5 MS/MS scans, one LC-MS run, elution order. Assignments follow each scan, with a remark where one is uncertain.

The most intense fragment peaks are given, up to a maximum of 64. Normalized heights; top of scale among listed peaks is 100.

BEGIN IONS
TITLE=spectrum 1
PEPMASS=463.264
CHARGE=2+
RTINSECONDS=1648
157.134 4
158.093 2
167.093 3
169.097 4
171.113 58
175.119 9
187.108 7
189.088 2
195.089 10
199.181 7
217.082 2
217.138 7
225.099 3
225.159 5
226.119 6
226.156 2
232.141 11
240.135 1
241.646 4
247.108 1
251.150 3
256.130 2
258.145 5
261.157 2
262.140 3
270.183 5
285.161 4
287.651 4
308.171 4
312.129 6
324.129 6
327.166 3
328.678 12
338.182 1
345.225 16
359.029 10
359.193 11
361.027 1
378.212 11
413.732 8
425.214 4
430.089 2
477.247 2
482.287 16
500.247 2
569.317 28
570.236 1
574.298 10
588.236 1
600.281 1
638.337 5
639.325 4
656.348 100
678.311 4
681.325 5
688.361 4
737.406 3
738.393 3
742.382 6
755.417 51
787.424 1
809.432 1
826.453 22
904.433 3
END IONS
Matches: {"VAVSSHLGR": "firm"}
Theoretical neutral mass: 924.5141 Da | Share of listed intensity explained: 76% | Bonds covered: 8 of 8 | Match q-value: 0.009
Peak identities: 175.119 [y1]; 232.141 [y2]; 345.225 [y3]; 482.287 [y4]; 241.646 [y4^2]; 569.317 [y5]; 285.161 [y5^2]; 656.348 [y6]; 328.678 [y6^2]; 755.417 [y7]; 378.212 [y7^2]; 826.453 [y8]; 413.732 [y8^2]; 171.113 [b2]; 270.183 [b3]; 158.093 [y1-17]; 638.337 [y6-18]; 639.325 [y6-17]; 737.406 [y7-18]; 738.393 [y7-17]; 809.432 [y8-17]; 169.097 [internal VS-18]; 187.108 [internal VS]; 225.099 [internal SH]; 240.135 [internal AVS-18]; 251.150 [internal HL]; 258.145 [internal AVS]; 308.171 [internal HLG]; 312.129 [internal SSH]; 338.182 [internal SHL]; 425.214 [internal SSHL]

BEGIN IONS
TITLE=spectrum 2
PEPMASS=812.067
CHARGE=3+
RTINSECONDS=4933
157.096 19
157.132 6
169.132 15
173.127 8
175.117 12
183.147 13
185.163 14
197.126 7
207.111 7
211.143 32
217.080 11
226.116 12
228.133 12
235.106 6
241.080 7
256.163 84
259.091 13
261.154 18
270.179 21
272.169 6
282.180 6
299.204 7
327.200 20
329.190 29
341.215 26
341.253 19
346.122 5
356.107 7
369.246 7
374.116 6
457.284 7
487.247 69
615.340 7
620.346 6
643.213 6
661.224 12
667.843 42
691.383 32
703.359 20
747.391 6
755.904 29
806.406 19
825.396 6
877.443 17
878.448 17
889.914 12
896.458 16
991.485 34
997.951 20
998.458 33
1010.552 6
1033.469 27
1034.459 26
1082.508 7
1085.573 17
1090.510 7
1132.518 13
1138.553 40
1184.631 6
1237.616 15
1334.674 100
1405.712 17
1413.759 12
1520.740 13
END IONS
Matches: no peptide assigned

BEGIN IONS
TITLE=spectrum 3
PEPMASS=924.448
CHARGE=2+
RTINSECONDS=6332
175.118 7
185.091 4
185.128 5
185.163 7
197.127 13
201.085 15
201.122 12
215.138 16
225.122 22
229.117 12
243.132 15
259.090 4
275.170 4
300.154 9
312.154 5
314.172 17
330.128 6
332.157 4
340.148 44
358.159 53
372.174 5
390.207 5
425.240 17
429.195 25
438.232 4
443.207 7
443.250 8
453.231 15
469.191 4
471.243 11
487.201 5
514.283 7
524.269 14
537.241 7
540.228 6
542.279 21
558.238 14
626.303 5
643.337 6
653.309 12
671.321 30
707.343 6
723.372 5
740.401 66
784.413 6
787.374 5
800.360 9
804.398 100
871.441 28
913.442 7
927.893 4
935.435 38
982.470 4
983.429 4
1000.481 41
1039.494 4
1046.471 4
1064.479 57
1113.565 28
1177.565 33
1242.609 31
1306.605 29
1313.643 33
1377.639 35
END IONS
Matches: no peptide assigned

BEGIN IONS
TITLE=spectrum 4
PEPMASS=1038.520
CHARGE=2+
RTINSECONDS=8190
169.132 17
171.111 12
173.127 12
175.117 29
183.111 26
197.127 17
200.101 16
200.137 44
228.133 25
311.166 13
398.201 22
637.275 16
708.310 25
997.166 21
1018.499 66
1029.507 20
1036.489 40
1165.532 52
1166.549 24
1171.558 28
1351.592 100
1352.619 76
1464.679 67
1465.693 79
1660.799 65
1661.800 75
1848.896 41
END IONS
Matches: none found

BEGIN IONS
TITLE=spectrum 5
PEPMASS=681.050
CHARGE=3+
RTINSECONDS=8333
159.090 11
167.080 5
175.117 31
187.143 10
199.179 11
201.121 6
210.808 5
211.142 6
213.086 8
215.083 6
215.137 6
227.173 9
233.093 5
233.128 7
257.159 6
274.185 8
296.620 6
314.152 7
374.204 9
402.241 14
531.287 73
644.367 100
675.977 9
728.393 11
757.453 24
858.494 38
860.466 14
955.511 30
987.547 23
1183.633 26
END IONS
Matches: {"IPYIGPSLGGVETLVE(me)QVR": "tentative"}
Peak identities: 175.117 [y1]; 274.185 [y2]; 402.241 [y3]; 644.367 [y5]; 757.453 [y6]; 858.494 [y7]; 987.547 [y8]; 211.142 [b2]; 374.204 [b3]; 728.393 [b7]; 955.511 [b10]; 1183.633 [b12]; 257.159 [y2-17]; 187.143 [internal TL-28]; 201.121 [internal SL]; 215.137 [internal TL]

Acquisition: Digestion enzyme: trypsin. The experiment used Q Exactive as its mass spectrometer.